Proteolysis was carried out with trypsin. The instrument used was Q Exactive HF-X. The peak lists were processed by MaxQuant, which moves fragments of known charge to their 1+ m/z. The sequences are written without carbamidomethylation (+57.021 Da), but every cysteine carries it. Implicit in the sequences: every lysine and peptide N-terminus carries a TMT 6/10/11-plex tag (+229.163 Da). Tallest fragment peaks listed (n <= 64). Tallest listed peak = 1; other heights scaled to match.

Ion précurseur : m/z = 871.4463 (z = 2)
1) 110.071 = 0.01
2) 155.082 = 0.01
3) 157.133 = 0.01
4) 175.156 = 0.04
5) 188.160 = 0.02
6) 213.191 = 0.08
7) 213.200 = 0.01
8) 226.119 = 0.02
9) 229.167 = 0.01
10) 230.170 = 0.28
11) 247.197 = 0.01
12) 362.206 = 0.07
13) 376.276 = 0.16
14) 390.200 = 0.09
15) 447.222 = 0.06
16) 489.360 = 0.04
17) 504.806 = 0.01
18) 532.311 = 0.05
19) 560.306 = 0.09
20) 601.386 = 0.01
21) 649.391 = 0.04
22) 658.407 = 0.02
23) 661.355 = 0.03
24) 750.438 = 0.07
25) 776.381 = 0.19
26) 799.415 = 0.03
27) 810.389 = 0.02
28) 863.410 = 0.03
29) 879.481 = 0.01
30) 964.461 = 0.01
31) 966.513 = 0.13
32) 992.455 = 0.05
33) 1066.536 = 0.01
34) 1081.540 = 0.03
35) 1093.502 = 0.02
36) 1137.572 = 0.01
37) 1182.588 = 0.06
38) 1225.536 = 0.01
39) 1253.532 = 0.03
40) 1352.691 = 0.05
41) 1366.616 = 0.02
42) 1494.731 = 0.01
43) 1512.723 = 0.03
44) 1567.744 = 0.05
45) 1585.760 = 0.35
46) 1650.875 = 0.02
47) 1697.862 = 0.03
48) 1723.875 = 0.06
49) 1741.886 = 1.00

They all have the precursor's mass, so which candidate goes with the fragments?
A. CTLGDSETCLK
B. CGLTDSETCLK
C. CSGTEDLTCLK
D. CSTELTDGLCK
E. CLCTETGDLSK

The peptide is CGLTDSETCLK (B). The counts of b and y ions that match are 16 for A, 19 for B, 10 for C, 6 for D and 4 for E.

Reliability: 99%
Peaks accounted for:
intact tag: 230.17
a1: 362.21
y1: 376.28
b1: 390.20
b2: 447.22
y2: 489.36
a3: 532.31
b3: 560.31
y3: 649.39
b4: 661.36
y4: 750.44
b5: 776.38
b6: 863.41
y5: 879.48
a7: 964.46
y6: 966.51
b7: 992.46
y7: 1081.54
b8: 1093.50
y8: 1182.59
a9: 1225.54
b9: 1253.53
y10: 1352.69
b10: 1366.62
parent: 1741.89